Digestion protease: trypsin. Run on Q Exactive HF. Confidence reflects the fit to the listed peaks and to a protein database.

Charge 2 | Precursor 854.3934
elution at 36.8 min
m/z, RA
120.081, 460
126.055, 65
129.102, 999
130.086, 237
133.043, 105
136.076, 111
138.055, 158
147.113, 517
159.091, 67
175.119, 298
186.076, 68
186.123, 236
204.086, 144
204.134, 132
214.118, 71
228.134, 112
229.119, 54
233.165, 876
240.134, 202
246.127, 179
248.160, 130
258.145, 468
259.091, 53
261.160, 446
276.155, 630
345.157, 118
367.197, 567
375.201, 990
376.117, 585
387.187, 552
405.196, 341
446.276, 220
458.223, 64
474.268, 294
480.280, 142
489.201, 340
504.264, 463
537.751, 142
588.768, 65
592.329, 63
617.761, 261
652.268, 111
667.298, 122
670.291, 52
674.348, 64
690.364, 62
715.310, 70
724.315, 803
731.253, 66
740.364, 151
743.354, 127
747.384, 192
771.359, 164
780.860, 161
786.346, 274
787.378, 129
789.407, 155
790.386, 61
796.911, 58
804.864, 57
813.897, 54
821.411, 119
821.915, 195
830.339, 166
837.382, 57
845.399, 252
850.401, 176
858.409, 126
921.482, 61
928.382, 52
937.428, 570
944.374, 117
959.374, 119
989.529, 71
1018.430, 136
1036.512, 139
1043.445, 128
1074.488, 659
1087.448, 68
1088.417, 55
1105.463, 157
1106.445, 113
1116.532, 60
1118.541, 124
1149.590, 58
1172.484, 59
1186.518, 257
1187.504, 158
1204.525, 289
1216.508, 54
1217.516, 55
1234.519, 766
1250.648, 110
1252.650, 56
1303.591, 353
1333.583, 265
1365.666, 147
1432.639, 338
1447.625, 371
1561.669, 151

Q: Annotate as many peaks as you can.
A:
- 129.102: y1-H2O
- 375.201: b3
- 233.165: a2
- 724.315: y12(2+)
- 1234.519: y10
- 1074.488: y9
- 276.155: y2
- 937.428: y8
- 387.187: y3-H2O
- 147.113: y1
- 258.145: y2-H2O
- 504.264: y4
- 120.081: imm. F
- 261.160: b2
- 1447.625: y12
- 1303.591: b11
- 405.196: y3
- 1432.639: b12
- 474.268: b4
- 1204.525: b10
- 1333.583: y11
- 617.761: y10(2+)
- 1186.518: b10-H2O
- 845.399: prec-H2O(2+)
- 130.086: y1-NH3
- 186.123: int NV-CO
- 446.276: a4
- 850.401: y7
- 771.359: b6
- 780.860: y13(2+)
- 1187.504: b10-NH3
- 1105.463: b9
- 1561.669: b13
- 537.751: y9(2+)
- 1018.430: b8
- 667.298: y11(2+)
- 228.134: int IN
- 133.043: imm. C(cam)
- 214.118: int NV
- 715.310: y12-H2O(2+)
- 1087.448: b9-H2O
- 690.364: y6
- 1088.417: b9-NH3
- 1217.516: y10-H2O iso1
- 229.119: int VE
- 1216.508: y10-H2O
- 259.091: int EE

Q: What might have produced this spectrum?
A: FINVC(cam)HSC(cam)SVVEEK
Match confidence: firm, 99%

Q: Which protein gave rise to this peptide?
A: Uncharacterized protein (A0A7M7LKT4), residues 641 to 654 (shared; other genes: 1).